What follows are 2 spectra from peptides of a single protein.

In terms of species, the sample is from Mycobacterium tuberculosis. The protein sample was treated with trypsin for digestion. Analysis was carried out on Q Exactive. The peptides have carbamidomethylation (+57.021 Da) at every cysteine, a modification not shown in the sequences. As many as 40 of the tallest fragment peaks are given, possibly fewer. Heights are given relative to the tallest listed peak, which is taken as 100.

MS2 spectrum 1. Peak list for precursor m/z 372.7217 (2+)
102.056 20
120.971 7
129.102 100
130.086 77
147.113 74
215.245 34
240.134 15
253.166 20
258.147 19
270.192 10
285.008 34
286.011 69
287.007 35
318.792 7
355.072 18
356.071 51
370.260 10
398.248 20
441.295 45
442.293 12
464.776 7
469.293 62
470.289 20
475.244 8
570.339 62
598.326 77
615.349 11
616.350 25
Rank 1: LRGAAEK
Confidence: almost certain
Lower-ranked matches: none in contention
Ions assigned:
102.056 20 none
120.971 7 none
129.102 100 y1-H2O
130.086 77 y1-NH3
147.113 74 y1
215.245 34 none
240.134 15 none
253.166 20 b2-NH3
258.147 19 y2-H2O
270.192 10 b2
285.008 34 none
286.011 69 none
287.007 35 none
318.792 7 none
355.072 18 none
356.071 51 none
370.260 10 none
398.248 20 b4
441.295 45 none
442.293 12 none
464.776 7 none
469.293 62 b5
470.289 20 none
475.244 8 y5
570.339 62 none
598.326 77 b6
615.349 11 none
616.350 25 none

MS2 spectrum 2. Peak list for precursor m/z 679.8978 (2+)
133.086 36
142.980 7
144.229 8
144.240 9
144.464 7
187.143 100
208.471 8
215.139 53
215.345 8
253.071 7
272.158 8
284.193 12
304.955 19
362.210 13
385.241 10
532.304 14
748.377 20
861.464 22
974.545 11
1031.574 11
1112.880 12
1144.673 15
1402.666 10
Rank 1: TLLGLLSEGLTNK
Confidence: almost certain
Lower-ranked matches: none in contention
Ions assigned:
133.086 36 none
142.980 7 none
144.229 8 none
144.240 9 none
144.464 7 none
187.143 100 a2
208.471 8 none
215.139 53 b2
215.345 8 none
253.071 7 none
272.158 8 internal GLT
284.193 12 internal LLG
304.955 19 none
362.210 13 y3
385.241 10 b4
532.304 14 y5
748.377 20 y7
861.464 22 y8
974.545 11 y9
1031.574 11 y10
1112.880 12 none
1144.673 15 y11
1402.666 10 none

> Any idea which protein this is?
DNA-binding transcriptional activator DevR/DosR (devR, P9WMF9).

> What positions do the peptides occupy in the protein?
LRGAAEK (137-143), TLLGLLSEGLTNK (156-168).

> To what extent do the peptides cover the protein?
20 of 217 residues (9%).